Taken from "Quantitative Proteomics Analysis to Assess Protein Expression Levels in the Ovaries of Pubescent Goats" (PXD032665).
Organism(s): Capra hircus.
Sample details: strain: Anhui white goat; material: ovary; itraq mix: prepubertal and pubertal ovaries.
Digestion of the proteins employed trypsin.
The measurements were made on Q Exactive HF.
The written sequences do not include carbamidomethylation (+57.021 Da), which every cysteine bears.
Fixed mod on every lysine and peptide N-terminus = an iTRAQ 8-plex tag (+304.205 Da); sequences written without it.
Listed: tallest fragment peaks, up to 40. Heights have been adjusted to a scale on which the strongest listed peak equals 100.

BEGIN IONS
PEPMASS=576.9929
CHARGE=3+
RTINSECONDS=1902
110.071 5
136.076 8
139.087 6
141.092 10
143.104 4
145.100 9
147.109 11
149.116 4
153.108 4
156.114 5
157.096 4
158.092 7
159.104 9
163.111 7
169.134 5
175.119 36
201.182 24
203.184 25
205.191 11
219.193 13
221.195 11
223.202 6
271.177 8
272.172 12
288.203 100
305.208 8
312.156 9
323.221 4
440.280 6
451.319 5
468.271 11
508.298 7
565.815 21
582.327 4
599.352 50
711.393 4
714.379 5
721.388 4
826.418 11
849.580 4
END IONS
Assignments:
imm(Y) 136.076
y1-NH3 158.092
y1 175.119
y2-NH3 271.177
y2 288.203
internal DPV 312.156
a1 440.280
b1 468.271
b3++ 508.298
b4++ 565.815
y5-NH3 582.327
y5 599.352
y6 714.379
b7++ 721.388
Match: YKDDPVDLR
Posterior probability: 0.99
Alternative assignments: none in contention
Modifications: only the fixed ones
Explained intensity: 56%
Bond coverage: 5 of 8